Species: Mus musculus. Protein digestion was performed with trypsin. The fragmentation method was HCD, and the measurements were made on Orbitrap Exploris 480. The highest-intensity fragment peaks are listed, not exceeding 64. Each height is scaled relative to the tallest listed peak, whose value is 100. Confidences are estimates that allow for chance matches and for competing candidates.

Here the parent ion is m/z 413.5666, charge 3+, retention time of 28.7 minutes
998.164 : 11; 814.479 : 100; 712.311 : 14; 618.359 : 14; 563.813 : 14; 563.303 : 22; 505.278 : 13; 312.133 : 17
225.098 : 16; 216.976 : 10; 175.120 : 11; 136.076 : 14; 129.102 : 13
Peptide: LSSHPVLSKDR
Confidence in the match: 99%
PTMs: none
Calculated monoisotopic mass: 1237.6779 Da
Precursor error: +0.1 ppm
Protein: Sorting nexin-5 (Snx5, Q9D8U8)
Protein positions: 150-160
Organism: Mus musculus
Precursor neutral mass: 1237.678 Da
Identified fragments: y1 = 175.12; internal-SH = 225.10; internal-SSH = 312.13; y4 = 505.28; y10(2+) = 563.30; y5 = 618.36; y7 = 814.48